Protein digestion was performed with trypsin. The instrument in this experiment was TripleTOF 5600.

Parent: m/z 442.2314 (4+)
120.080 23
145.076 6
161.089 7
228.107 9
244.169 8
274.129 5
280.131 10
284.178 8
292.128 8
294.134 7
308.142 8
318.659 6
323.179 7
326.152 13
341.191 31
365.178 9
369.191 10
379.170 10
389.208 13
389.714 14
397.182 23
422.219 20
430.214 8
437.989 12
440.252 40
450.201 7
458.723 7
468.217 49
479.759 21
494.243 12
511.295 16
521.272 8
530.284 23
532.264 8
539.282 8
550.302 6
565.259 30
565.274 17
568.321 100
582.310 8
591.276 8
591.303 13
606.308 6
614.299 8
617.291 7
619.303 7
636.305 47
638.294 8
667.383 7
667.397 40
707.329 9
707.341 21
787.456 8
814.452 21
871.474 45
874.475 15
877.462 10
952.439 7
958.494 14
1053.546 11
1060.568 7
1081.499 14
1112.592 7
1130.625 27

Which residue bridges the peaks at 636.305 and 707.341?
Gap 71.036: alanine (A), residue mass 71.037.

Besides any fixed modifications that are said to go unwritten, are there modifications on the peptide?
Modifications to report: none.

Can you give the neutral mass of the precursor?
Neutral mass: 1764.896 Da; formula: (m/z − 1.00728) × 4.

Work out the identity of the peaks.
120.08: immonium F
161.09: a2
274.13: b6-H2O++
292.13: int. SGF
318.66: b7++
323.18: y3-H2O
326.15: b3
341.19: y3
379.17: b4-H2O
397.18: b4
440.25: y4
450.20: b5-H2O
468.22: b5
479.76: y10++
511.30: y5
521.27: y11-H2O++
530.28: y11++
565.27: b6
568.32: y6
619.30: b14-H2O++
636.31: b7
667.38: y7
707.34: b8
814.45: y8
871.47: y9
952.44: b11
958.49: y10
1081.50: b12-H2O
1112.59: y12-H2O

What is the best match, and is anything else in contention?
TSHAAPAATSGFVGAVGHK (99%)